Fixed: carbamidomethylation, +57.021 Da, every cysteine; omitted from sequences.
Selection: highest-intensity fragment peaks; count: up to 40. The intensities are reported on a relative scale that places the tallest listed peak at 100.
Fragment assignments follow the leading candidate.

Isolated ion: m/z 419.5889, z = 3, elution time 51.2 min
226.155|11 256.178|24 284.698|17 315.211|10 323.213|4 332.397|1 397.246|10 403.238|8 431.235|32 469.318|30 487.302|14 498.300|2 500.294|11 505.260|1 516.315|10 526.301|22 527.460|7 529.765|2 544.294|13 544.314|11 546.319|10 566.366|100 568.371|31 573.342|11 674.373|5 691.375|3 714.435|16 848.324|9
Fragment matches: 469.318 (y_4+) | 566.366 (y_5+ +P) | 487.302 (y_8++ +FLF) | 431.235 (b_4+) | 544.314 (b_5+ +L) | 691.375 (b_6+ +F) | 226.155 (y_2-H2O+) | 526.301 (b_5-H2O+) | 498.300 (b_9-H2O++) | 403.238 (a_4+)
Leading candidate: PSVFLFPPKPK 0.50 / PSVFIFPPKPK 0.50

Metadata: enzyme=trypsin. Data were collected on Q Exactive.